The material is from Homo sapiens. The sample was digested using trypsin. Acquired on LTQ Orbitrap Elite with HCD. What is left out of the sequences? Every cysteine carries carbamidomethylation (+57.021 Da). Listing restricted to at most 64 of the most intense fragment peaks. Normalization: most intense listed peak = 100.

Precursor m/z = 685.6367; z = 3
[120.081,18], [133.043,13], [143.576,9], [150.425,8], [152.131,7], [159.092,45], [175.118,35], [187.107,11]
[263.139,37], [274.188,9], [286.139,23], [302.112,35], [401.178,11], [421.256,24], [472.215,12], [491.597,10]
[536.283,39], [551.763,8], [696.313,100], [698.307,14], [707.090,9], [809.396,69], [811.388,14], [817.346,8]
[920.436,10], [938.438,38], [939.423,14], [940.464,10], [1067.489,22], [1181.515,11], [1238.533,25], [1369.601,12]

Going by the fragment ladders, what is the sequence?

The uncharged mass of the precursor at m/z 685.6367 (3+) is 2053.888 Da.

y ladder (C-terminus first), start = water + proton (19.018):
y1 175.118: +156.100 = R
y2 274.188: +99.070 = V
y3 421.256: +147.068 = F
y4 536.283: +115.027 = D
y5 696.313: +160.030 = C(+57.02)
y6 809.396: +113.083 = L/I
y7 938.438: +129.042 = E
y8 1067.489: +129.051 = E
y9 1181.515: +114.026 = N
y10 1238.533: +57.018 = G
How far from the last y ion to MH+? 816.36 = an unassigned stretch

b series, read from the N-terminus, beginning at a proton (1.007):
b 286.139: +285.132 = a gap that may be E + R, or V + W (this step gives no order)
b 472.215: +186.076 = W
b 817.346: +345.131 = an unassigned stretch

So far the sequence reads [285.132 Da]W[345.131 Da]GNEELCDFVR, with masses in place of the unread parts. Mass does not tell L from I, so L stands for either.

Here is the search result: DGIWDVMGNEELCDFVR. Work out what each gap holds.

- DGI: calculated 285.132, observed 285.132
- DVM: calculated 345.136, observed 345.131
Whole peptide: calculated 2053.887 Da, measured 2053.888.

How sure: 99%
Annotated peaks: 120.081 is F immonium; 133.043 is C(cam) immonium; 159.092 is W immonium; 175.118 is y1; 274.188 is y2; 286.139 is b3; 302.112 is WD internal; 401.178 is WDV internal; 421.256 is y3; 472.215 is b4; 536.283 is y4; 696.313 is y5; 809.396 is y6; 817.346 is b7; 920.436 is y7-H2O; 938.438 is y7; 1067.489 is y8; 1181.515 is y9; 1238.533 is y10; 1369.601 is y11